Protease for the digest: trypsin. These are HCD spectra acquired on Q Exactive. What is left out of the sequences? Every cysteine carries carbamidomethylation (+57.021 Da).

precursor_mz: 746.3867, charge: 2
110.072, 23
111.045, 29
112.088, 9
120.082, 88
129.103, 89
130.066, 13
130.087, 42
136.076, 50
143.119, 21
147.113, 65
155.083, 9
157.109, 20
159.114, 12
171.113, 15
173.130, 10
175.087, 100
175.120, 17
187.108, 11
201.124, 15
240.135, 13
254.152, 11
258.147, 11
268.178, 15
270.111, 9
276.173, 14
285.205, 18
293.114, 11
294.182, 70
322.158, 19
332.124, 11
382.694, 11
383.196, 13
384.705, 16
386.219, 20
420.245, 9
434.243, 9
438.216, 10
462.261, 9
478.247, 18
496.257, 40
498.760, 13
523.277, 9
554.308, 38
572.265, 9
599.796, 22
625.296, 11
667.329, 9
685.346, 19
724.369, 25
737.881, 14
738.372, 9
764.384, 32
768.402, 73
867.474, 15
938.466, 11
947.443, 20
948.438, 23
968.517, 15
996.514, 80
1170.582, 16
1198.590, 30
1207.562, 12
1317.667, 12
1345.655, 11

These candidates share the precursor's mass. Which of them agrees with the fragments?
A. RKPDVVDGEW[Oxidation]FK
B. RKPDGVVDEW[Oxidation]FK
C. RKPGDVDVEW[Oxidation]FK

The answer is RKPGDVDVEW[Oxidation]FK, option C. How many b and y ions does each candidate match? 13 for A, 15 for B and 18 for C.

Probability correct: 0.90
Annotation: [(112.088, "immonium R-NH3"), (120.082, "immonium F"), (129.103, "y1-H2O"), (130.087, "y1-NH3"), (147.113, "y1"), (155.083, "int. PG"), (268.178, "b2-NH3"), (270.111, "int. PGD"), (276.173, "y2-H2O"), (285.205, "b2"), (294.182, "y2"), (332.124, "int. EW[Oxidation]"), (384.705, "b7 2+"), (434.243, "b8 2+"), (478.247, "y3-H2O"), (496.257, "y3"), (498.760, "b9 2+"), (554.308, "b5"), (599.796, "b10 2+"), (625.296, "y4"), (724.369, "y5"), (768.402, "b7"), (867.474, "b8"), (938.466, "y7"), (968.517, "a9"), (996.514, "b9"), (1198.590, "b10"), (1207.562, "y10"), (1317.667, "a11"), (1345.655, "b11")]